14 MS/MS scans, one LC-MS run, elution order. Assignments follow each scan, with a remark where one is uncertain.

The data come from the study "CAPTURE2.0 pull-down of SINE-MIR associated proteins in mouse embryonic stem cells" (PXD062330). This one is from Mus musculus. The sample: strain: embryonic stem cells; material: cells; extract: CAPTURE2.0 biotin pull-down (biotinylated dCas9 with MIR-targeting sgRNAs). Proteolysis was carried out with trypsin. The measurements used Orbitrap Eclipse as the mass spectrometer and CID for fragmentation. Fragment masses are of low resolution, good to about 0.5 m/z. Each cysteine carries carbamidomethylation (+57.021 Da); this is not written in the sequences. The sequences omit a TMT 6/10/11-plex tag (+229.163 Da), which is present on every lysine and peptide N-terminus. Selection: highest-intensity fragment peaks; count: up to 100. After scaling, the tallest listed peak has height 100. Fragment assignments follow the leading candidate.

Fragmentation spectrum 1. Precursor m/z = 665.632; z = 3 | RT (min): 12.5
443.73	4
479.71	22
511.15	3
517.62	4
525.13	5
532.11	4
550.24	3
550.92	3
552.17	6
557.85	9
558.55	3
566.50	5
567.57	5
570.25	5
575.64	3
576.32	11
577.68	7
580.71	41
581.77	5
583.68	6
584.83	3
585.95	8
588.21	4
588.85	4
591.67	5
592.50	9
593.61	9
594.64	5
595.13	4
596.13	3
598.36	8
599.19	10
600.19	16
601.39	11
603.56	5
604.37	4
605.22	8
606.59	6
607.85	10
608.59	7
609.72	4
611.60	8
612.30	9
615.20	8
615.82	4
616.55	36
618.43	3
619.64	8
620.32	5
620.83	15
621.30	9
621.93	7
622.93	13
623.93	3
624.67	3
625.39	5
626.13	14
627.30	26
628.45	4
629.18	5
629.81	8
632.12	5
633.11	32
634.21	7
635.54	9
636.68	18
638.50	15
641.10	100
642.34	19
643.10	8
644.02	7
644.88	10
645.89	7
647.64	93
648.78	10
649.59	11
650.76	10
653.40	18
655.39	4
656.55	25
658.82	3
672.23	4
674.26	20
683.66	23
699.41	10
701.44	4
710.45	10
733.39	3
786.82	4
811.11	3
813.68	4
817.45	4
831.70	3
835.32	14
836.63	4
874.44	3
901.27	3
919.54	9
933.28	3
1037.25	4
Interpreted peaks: -
Best hit: no reliable match
Neutral mass: 1993.874 Da

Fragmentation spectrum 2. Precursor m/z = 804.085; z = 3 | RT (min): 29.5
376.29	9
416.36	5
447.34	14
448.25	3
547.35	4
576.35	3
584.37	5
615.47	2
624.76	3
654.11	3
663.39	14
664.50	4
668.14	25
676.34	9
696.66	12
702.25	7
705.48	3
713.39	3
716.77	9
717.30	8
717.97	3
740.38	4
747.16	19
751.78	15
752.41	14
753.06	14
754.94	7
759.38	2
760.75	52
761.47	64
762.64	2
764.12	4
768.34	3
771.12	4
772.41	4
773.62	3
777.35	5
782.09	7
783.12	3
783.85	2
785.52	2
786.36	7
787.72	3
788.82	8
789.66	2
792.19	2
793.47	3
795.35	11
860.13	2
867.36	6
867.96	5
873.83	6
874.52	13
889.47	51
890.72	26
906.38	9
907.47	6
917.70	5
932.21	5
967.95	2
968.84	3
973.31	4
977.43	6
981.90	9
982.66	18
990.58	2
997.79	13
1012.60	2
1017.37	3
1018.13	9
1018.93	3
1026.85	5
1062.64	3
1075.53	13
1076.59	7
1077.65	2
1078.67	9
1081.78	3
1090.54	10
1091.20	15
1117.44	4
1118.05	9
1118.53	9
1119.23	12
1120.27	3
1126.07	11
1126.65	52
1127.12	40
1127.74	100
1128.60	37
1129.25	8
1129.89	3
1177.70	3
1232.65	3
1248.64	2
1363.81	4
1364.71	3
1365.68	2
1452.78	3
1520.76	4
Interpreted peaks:
- y1, 376.29
- y2, 447.34
- y3, 576.35
- y4, 663.39
- y6, 889.47
- y8, 1075.53
- y9++, 716.77
- y13++, 932.21
- y14++, 997.79
- b2, 416.36
- b3, 547.35
- b4, 676.34
- b5, 777.35
- b6, 906.38
- b7, 977.43
- b8++, 668.14
- b9++, 696.66
- b10, 1520.76
- b10++, 760.75
- b13++, 917.70
- b14++, 981.90
- b5-H2O, 759.38
- y2 isotope, 448.25
- y4 isotope, 664.50
- b6 isotope, 907.47
- y8 isotope, 1076.59
Best hit: GEMETEAKGEPESEAK via the M+1 peak
Conf.: 0.99
Not ruled out: none
Neutral mass: 2409.233 Da (M+1 peak) | Order taken from the database: G1-E2, P11-E12

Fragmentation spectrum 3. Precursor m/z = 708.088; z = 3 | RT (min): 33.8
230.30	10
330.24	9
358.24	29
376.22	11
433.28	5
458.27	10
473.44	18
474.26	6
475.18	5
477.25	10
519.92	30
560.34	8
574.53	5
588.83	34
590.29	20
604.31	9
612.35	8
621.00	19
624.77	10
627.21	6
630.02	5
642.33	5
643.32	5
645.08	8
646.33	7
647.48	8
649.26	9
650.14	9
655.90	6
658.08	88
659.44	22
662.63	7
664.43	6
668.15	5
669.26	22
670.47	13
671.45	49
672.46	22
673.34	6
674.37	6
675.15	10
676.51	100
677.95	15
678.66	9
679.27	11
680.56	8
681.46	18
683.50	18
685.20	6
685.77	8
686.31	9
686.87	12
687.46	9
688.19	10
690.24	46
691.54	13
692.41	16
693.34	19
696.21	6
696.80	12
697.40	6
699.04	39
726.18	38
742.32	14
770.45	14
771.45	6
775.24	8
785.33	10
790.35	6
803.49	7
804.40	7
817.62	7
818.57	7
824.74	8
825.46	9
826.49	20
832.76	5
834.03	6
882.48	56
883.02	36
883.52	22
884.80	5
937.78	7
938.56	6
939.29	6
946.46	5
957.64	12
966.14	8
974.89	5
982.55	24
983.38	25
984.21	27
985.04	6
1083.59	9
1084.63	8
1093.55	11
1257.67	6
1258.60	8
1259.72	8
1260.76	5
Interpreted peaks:
- y1, 376.22
- y2, 473.44
- y3, 574.53
- y4, 671.45
- y5, 770.45
- y8, 1083.59
- y11++, 834.03
- y12++, 882.48
- y12+++, 588.83
- b1, 358.24
- b5++, 519.92
- b8++, 676.51
- b9++, 726.18
- a1, 330.24
- y2 isotope, 474.26
- y4 isotope, 672.46
- y5 isotope, 771.45
- y8 isotope, 1084.63
Best hit: QPPKEPSEVPTPK via the M+1 peak
Conf.: 0.99
Not ruled out: none
Neutral mass: 2121.242 Da (M+1 peak) | Order taken from the database: P3-E5, P6-E8

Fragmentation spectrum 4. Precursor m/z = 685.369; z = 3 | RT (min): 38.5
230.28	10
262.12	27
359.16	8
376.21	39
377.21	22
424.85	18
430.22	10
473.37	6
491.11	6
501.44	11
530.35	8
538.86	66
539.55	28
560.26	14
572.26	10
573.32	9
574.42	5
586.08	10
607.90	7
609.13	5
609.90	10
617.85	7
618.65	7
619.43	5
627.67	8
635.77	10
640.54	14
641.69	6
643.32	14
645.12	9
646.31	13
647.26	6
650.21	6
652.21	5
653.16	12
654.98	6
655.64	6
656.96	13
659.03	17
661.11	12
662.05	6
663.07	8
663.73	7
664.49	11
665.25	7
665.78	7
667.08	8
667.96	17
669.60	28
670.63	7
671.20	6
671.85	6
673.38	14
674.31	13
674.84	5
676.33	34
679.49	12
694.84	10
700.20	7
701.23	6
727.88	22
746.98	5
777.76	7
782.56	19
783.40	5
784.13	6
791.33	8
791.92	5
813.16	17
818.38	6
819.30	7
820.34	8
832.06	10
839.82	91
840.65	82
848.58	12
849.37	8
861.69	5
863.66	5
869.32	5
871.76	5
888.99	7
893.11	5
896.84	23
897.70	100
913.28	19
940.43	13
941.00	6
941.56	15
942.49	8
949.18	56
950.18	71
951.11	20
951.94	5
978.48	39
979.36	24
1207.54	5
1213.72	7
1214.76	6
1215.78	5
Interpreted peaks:
- y2, 262.12
- y3, 376.21
- y4, 491.11
- y5, 848.58
- y5++, 424.85
- y7++, 538.86
- y13++, 813.16
- b2, 430.22
- b3, 501.44
- b4, 572.26
- b5, 643.32
- b7, 863.66
- b8, 978.48
- b9++, 539.55
- b11++, 782.56
- b12++, 839.82
- b13++, 896.84
- b14++, 940.43
- y3-NH3, 359.16
- prec-H2O+++, 679.49
- b8 isotope, 979.36
Best hit: SLAAAGYDVEKN[Deamidated]NSR
Conf.: 0.95
Not ruled out: SLAAAGYDVEKNN[Deamidated]SR [0.05]
Same sequence; the site is what is uncertain.
Neutral mass: 2053.085 Da | Order taken from the database: S1-L2, G6-Y7

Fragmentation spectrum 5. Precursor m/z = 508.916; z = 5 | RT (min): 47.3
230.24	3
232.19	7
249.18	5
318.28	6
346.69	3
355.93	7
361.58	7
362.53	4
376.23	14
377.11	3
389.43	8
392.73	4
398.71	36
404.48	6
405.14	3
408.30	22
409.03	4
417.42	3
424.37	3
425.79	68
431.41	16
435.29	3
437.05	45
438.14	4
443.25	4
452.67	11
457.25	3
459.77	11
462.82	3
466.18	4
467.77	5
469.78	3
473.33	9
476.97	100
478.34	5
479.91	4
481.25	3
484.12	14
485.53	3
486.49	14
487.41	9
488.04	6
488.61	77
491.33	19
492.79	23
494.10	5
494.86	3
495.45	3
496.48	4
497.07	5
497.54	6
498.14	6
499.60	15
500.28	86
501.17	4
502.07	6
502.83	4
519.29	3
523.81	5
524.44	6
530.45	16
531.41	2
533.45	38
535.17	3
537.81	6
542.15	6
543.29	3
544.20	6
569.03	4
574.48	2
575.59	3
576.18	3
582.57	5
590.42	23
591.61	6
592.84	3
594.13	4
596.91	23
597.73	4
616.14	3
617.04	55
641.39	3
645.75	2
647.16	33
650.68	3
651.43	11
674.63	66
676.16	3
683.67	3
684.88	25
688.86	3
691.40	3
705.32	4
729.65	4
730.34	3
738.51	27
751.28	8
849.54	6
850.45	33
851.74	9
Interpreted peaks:
- y1, 376.23
- y3, 590.42
- y4, 705.32
- y7++, 617.04
- y8++, 674.63
- y9++, 738.51
- y9+++, 492.79
- y10+++, 530.45
- b3++, 408.30
- b4++, 476.97
- b5++, 533.45
- b7+++, 437.05
- y1 isotope, 377.11
- y3 isotope, 591.61
Best hit: IKDHLQN[Deamidated]GKLDLTK
Conf.: 0.95
Not ruled out: none
Neutral mass: 2539.544 Da | Order taken from the database: I1-D3, G8-L10, L12-T13

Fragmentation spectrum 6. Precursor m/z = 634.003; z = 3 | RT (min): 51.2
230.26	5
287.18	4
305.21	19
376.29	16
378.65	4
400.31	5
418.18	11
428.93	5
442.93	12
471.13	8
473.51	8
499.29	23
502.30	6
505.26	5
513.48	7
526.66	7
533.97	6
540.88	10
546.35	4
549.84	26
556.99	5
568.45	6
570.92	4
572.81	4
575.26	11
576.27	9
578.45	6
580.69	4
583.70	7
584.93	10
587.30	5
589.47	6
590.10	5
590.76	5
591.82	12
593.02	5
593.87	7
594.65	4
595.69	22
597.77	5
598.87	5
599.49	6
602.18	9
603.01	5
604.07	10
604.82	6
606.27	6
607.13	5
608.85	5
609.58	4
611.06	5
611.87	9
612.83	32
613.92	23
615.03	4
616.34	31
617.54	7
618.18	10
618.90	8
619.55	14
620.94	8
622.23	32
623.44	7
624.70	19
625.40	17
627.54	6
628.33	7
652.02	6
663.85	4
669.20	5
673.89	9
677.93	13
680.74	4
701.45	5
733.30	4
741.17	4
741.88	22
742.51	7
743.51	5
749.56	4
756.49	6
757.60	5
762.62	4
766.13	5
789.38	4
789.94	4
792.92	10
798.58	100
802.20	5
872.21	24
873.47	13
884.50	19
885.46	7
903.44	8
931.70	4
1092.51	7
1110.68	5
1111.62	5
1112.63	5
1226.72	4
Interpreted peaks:
- y3, 305.21
- y4, 418.18
- y5, 546.35
- y8, 903.44
- b2, 400.31
- b3, 513.48
- b5, 756.49
- b6++, 442.93
- b7++, 499.29
- b8++, 549.84
- b9, 1226.72
- b10++, 677.93
- b11++, 741.88
- b12++, 798.58
- b8-H2O++, 540.88
- b6 or b14++, 884.50
Best hit: VAIDQQLTQQQLN[Deamidated]GN
Conf.: 0.70
Not ruled out: VAIDQQLTQQQLNGN[Deamidated] [0.20]
Same sequence; the site is what is uncertain.
Neutral mass: 1898.987 Da

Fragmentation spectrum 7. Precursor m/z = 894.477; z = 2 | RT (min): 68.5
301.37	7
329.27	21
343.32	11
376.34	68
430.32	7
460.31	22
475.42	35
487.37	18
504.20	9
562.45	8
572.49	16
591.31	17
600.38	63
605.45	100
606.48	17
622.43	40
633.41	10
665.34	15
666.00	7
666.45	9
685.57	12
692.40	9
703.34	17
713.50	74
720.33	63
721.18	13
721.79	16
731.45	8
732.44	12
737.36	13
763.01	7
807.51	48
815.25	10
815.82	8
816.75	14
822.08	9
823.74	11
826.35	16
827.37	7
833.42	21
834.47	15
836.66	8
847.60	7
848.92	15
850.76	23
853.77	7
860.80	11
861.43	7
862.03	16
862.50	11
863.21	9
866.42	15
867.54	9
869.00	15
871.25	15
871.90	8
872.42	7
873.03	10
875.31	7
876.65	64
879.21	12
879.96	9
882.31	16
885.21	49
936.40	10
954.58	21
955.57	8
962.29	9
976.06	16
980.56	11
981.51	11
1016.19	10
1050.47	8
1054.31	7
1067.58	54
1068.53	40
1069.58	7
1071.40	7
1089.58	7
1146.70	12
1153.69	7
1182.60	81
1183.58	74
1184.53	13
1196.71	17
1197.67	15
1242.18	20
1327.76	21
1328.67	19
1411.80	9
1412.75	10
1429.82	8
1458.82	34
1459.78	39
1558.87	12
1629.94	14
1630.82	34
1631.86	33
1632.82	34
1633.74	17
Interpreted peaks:
- y1, 376.34
- y2, 504.20
- y3, 605.45
- y5, 833.42
- y6, 980.56
- y7, 1067.58
- y8, 1196.71
- y9, 1327.76
- y10, 1458.82
- b1, 329.27
- b2, 460.31
- b3, 591.31
- b5, 807.51
- b6, 954.58
- b8, 1182.60
- b10, 1411.80
- y2-NH3, 487.37
- b6-H2O, 936.40
- a1, 301.37
- a4, 692.40
- y4-NH3 or b4-NH3, 703.34
- b4 or y4, 720.33
- prec-H2O++, 885.21
- y3 isotope, 606.48
- b6 isotope, 955.57
- y7 isotope, 1068.53
- b8 isotope, 1183.58
- y8 isotope, 1197.67
- y9 isotope, 1328.67
- b10 isotope, 1412.75
Best hit: VMMESFIDTQK via the M+1 peak
Conf.: 0.98
Not ruled out: none
Neutral mass: 1786.939 Da (M+1 peak) | Order taken from the database: I7-D8

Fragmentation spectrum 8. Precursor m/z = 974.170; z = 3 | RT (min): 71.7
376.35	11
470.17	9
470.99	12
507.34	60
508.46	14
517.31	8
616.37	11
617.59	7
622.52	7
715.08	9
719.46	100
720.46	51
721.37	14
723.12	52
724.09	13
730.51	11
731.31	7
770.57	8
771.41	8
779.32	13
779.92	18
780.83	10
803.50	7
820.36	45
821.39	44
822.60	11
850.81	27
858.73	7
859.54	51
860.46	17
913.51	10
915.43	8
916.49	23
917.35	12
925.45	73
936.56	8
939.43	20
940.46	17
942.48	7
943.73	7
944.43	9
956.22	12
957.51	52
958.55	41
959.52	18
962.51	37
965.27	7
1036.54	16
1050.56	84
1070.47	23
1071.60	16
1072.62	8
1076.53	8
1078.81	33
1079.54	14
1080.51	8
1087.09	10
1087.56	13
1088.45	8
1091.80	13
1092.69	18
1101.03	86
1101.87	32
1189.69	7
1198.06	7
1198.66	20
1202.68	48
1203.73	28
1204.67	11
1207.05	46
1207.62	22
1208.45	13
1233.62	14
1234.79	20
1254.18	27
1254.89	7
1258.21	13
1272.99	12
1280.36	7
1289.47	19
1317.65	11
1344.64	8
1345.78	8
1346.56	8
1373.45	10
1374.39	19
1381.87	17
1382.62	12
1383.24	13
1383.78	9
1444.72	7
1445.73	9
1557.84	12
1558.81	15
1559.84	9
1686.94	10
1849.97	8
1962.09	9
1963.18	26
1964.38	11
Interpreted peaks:
- y1, 376.35
- y2, 507.34
- y3, 622.52
- y4, 719.46
- y5, 820.36
- y6, 957.51
- y7, 1070.47
- y8, 1233.62
- y16+++, 730.51
- y20++, 1289.47
- b3, 517.31
- b4, 616.37
- b10, 1317.65
- b11, 1445.73
- b11++, 723.12
- b12, 1558.81
- b12++, 779.92
- b13, 1686.94
- b14, 1849.97
- b14++, 925.45
- b15, 1963.18
- b16++, 1050.56
- b17++, 1101.03
- b19++, 1207.05
- b20++, 1272.99
- y5-NH3, 803.50
- y6-H2O, 939.43
- y9-NH3, 1344.64
- y20-H2O++, 1280.36
- b19-H2O++, 1198.06
- y13++ or b14-H2O++, 916.49
- y2 isotope, 508.46
- y4 isotope, 720.46
- y9-NH3 isotope, 1345.78
- b12 isotope, 1559.84
- b15 isotope, 1964.38
Best hit: LSSVN[Deamidated]EDLDNQLQYLHTPDMK via the M+1 peak
Conf.: 0.75
Not ruled out: LSSVNEDLDN[Deamidated]QLQYLHTPDMK via the M+1 peak [0.10]
Neutral mass: 2919.488 Da (M+1 peak)

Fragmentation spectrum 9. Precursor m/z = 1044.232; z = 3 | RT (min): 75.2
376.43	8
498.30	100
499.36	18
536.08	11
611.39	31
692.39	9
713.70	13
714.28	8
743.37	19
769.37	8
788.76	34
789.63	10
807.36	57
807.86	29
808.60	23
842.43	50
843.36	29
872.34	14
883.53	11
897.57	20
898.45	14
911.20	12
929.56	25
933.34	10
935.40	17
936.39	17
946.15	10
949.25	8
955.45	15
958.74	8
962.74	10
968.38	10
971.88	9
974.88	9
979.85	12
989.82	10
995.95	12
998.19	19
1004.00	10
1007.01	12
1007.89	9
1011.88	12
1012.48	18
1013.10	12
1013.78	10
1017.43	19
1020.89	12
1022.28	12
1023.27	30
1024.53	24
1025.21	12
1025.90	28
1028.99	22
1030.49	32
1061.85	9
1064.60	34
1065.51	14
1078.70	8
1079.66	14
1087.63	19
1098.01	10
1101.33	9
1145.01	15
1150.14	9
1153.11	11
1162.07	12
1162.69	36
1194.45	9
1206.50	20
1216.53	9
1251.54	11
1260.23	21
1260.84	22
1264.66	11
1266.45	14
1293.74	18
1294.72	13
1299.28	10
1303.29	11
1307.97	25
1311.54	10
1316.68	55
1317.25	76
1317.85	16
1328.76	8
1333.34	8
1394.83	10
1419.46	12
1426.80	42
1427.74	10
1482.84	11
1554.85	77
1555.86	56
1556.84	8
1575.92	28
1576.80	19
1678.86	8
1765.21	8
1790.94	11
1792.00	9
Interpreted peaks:
- y4, 498.30
- y5, 611.39
- y7, 807.36
- y9, 1064.60
- y11, 1264.66
- y14, 1575.92
- y14++, 788.76
- y18++, 1022.28
- y20++, 1101.33
- y22++, 1194.45
- b5, 743.37
- b6, 842.43
- b7, 929.56
- b8, 1030.49
- b9, 1087.63
- b12, 1426.80
- b13, 1554.85
- b15, 1765.21
- b20++, 1162.07
- b22++, 1260.23
- b23++, 1316.68
- b20-H2O++, 1153.11
- y4 isotope, 499.36
- b6 isotope, 843.36
- y9 isotope, 1065.51
- b12 isotope, 1427.74
- b13 isotope, 1555.86
- y14 isotope, 1576.80
Best hit: TPESVVSTGPELQPLTSIEQPVIPEPR via the M+1 peak
Conf.: 0.98
Not ruled out: none
Neutral mass: 3129.674 Da (M+1 peak) | Order taken from the database: T1-V5, P10-L12, P14-L15, S17-I18, E19-Q20, P21-V22, P24-R27

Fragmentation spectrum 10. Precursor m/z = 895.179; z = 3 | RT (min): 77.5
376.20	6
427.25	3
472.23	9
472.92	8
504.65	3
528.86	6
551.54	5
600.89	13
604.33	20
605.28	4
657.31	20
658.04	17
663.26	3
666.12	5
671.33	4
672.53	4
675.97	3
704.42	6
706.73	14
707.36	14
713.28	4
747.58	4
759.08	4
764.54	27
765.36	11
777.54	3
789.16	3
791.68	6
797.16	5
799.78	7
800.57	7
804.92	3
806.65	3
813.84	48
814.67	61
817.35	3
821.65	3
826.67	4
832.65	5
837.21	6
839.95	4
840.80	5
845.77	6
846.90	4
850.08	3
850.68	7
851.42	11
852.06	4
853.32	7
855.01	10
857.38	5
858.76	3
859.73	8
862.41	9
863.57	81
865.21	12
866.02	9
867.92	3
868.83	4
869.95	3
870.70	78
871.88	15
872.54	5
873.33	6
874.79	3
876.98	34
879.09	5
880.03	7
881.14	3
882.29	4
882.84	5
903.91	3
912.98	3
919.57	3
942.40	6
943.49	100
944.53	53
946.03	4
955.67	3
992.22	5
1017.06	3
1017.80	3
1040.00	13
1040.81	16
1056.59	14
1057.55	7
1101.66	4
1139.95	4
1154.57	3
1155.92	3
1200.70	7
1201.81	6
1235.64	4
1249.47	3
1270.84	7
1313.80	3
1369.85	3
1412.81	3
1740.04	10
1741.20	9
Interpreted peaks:
- y1, 376.20
- y3, 604.33
- y6, 943.49
- y6++, 472.23
- y7, 1056.59
- y10, 1369.85
- y12++, 791.68
- b4, 671.33
- b8, 1101.66
- b9, 1200.70
- b9++, 600.89
- b10, 1313.80
- b10++, 657.31
- b11, 1412.81
- b11++, 707.36
- b12++, 764.54
- b13++, 813.84
- b14, 1740.04
- b14++, 870.70
- b17++, 1040.00
- b2-H2O, 427.25
- y3 isotope, 605.28
- y6 isotope, 944.53
- y7 isotope, 1057.55
- b9 isotope, 1201.81
- b14 isotope, 1741.20
Best hit: TNILSSQQVIVDVLPNQPMK via the M+1 peak
Conf.: 0.99
Not ruled out: none
Neutral mass: 2682.515 Da (M+1 peak) | Order taken from the database: T1-L4, S5-Q8, P15-Q17, P18-M19

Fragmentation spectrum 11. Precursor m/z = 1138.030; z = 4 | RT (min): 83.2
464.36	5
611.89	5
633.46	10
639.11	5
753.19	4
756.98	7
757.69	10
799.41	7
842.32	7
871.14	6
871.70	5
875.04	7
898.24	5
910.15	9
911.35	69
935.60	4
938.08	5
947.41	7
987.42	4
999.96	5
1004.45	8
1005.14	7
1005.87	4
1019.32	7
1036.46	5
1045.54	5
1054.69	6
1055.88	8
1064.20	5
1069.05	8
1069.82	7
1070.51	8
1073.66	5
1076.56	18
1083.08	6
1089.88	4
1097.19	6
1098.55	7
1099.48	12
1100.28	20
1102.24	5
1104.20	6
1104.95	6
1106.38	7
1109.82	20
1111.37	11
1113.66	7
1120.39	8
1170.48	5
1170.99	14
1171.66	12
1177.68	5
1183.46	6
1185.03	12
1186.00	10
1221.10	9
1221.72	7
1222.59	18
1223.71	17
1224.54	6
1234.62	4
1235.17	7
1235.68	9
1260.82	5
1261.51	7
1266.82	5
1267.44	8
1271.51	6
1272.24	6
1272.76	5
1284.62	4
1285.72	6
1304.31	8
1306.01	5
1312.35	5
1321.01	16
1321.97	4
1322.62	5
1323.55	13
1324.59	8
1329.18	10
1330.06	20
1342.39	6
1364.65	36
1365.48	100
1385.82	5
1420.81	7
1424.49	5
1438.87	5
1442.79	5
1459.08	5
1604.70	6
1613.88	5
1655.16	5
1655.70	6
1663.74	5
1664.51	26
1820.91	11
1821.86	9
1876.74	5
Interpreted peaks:
- y10, 1222.59
- y11, 1323.55
- y16, 1820.91
- y19++, 1054.69
- b16++, 1099.48
- b18++, 1170.99
- b19++, 1221.10
- b21++, 1329.18
- b22++, 1364.65
- y16++ or b4-NH3, 911.35
- y10 isotope, 1223.71
- y11 isotope, 1324.59
- y16 isotope, 1821.86
Best hit: KEPDAEPAEGEEEEAQAATTDAPN[Deamidated]GDLTPEMILSMMDR via the M+1 peak
Conf.: 0.80
Not ruled out: none
Neutral mass: 4548.091 Da (M+1 peak)

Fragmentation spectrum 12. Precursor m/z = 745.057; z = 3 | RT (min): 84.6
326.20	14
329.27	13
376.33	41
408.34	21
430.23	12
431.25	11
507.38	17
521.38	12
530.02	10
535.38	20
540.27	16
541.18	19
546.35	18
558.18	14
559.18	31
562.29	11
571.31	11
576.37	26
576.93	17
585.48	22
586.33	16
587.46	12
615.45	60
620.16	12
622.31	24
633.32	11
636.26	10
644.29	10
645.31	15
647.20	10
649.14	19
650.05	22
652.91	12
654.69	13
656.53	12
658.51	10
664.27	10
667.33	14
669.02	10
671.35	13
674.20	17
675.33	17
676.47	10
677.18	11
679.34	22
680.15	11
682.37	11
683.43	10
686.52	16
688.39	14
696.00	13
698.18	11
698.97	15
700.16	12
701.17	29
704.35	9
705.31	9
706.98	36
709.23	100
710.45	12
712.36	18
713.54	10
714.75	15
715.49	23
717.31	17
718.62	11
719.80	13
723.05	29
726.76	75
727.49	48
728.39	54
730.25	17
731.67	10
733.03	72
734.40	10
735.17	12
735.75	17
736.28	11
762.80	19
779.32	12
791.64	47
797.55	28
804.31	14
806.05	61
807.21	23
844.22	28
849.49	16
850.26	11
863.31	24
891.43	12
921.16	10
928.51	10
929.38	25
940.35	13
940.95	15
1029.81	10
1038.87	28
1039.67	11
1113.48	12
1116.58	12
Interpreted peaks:
- y4, 535.38
- y5, 622.31
- y12++, 719.80
- b1, 329.27
- b10++, 656.53
- b13++, 806.05
- b14++, 849.49
- b17++, 1029.81
- b9++ or b4-H2O, 576.37
Best hit: VPAPSIEDICSVLSTVCR via the M+1 peak
Conf.: 0.65
Not ruled out: AEEEAAPSIFDEPLEK [0.10]
More than one sequence is compatible with the scan.
Neutral mass: 2232.149 Da (M+1 peak)

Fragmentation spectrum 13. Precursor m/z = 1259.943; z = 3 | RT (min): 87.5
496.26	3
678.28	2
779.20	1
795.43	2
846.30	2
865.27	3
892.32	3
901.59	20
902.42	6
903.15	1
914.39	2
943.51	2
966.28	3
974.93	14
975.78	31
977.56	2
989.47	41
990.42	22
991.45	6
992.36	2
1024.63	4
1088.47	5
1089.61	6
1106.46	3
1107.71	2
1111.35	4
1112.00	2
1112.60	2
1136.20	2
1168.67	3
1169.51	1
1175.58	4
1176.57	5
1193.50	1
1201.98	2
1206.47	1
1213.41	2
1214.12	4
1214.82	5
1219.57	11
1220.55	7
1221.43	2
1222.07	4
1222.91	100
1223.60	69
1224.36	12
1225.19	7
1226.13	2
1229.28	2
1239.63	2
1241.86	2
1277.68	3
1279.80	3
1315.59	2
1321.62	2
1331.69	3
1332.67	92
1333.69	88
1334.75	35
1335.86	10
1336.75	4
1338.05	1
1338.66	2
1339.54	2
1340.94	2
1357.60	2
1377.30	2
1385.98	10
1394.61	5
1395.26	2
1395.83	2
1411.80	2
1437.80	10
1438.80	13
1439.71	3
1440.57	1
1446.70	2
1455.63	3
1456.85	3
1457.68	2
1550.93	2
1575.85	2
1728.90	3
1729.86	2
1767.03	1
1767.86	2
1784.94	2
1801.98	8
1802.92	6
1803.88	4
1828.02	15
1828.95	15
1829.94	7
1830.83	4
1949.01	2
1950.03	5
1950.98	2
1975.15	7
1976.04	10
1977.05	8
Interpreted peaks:
- y8, 989.47
- y10, 1175.58
- y12, 1333.69
- y16, 1801.98
- y16++, 901.59
- y17, 1949.01
- y17++, 974.93
- y18++, 1024.63
- y22++, 1222.91
- b5, 846.30
- b7, 1106.46
- b8, 1219.57
- b9, 1332.67
- b13, 1728.90
- b14, 1828.02
- b15, 1975.15
- y8 isotope, 990.42
- b8 isotope, 1220.55
- y12 isotope, 1334.75
- b13 isotope, 1729.86
- y16 isotope, 1802.92
- b14 isotope, 1828.95
- b15 isotope, 1976.04
Best hit: MSPWDMELIPNNAVFPEELGTSVPLTDVECR via the M+2 peak
Conf.: 0.80
Not ruled out: MSPWDMELIPNN[Deamidated]AVFPEELGTSVPLTDVECR via the M+1 peak [0.10]; MSPWDMELIPN[Deamidated]NAVFPEELGTSVPLTDVECR via the M+1 peak [0.10]
A deamidated peptide is hard to tell from a heavier isotope of the unmodified one.
Neutral mass: 3776.807 Da (M+2 peak)

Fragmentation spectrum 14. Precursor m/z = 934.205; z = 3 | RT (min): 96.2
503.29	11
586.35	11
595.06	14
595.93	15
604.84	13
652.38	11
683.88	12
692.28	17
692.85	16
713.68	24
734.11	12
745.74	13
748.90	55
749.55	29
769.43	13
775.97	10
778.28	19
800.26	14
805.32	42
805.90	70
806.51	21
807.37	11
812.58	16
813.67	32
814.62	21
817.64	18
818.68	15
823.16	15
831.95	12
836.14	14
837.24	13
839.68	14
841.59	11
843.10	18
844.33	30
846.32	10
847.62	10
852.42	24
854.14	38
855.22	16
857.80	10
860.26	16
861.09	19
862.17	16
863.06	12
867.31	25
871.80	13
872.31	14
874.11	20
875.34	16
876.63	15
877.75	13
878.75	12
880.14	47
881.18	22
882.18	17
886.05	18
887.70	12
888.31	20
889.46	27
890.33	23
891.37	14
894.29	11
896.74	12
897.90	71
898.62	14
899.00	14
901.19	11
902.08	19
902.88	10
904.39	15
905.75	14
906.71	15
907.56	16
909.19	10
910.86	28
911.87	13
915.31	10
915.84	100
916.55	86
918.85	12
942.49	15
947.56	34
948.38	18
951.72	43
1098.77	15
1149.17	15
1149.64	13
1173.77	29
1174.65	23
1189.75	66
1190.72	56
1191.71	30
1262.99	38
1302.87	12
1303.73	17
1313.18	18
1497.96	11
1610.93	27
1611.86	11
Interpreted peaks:
- y4, 503.29
- y10, 1189.75
- y11, 1302.87
- y14++, 813.67
- b6, 947.56
- b8, 1173.77
- b11++, 748.90
- b12++, 805.90
- b13++, 854.14
- b6 isotope, 948.38
- b8 isotope, 1174.65
- y10 isotope, 1190.72
Best hit: QNLQSFPEPLIIPVLYLTNLTR via the M+2 peak
Conf.: 0.45
Not ruled out: Q[Deamidated]NLQSFPEPLIIPVLYLTNLTR via the M+1 peak [0.25]; QN[Deamidated]LQSFPEPLIIPVLYLTNLTR via the M+1 peak [0.10]
A deamidated peptide is hard to tell from a heavier isotope of the unmodified one.
Neutral mass: 2799.593 Da (M+2 peak)